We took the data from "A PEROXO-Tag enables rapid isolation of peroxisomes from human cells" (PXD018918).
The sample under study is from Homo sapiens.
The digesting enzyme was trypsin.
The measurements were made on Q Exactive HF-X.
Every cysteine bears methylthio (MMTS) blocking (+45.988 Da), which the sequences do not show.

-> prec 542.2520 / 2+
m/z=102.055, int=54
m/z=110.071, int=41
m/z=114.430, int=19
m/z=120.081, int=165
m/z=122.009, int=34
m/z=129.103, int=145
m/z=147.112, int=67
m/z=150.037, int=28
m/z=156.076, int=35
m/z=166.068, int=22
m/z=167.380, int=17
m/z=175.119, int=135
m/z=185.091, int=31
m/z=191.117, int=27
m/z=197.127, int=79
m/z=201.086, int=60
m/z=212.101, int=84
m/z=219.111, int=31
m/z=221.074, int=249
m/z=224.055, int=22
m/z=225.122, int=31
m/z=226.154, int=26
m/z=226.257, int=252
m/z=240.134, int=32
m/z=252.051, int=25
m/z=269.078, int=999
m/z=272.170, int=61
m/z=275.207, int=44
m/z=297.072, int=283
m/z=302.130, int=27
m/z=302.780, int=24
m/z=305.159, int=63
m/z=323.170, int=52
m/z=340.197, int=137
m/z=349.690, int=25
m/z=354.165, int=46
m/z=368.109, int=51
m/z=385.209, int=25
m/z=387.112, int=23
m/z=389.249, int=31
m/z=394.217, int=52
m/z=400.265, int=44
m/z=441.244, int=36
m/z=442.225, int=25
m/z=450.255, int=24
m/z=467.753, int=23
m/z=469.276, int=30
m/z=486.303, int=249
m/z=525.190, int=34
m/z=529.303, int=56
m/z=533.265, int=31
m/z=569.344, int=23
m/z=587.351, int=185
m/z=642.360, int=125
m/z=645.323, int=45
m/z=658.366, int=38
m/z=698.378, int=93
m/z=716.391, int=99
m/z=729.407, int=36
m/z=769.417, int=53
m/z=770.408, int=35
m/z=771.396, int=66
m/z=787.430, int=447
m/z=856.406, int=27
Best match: CFAETPNKK (very strong)
PTMs: only the fixed ones
Chemical formula: C46H74N12O14S2
Bonds covered: 8 of 8
Precursor neutral mass: 1082.489 Da
Residues the ladder does not order: none
Peak annotations: 147.112 is y1+ | 275.207 is y2+ | 389.249 is y3+ | 486.303 is y4+ | 587.351 is y5+ | 716.391 is y6+ | 787.430 is y7+ | 394.217 is y7++ | 467.753 is y8++ | 297.072 is b2+ | 368.109 is b3+ | 129.103 is y1-H2O+ | 469.276 is y4-NH3+ | 569.344 is y5-H2O+ | 698.378 is y6-H2O+ | 349.690 is y6-H2O++ | 769.417 is y7-H2O+ | 770.408 is y7-NH3+ | 385.209 is y7-H2O++ | 122.009 is a1+ | 269.078 is a2+ | 191.117 is FA-CO internal | 201.086 is AE internal | 212.101 is PN internal | 219.111 is FA internal | 340.197 is PNK internal | 441.244 is TPNK internal | 102.055 is imm. E | 120.081 is imm. F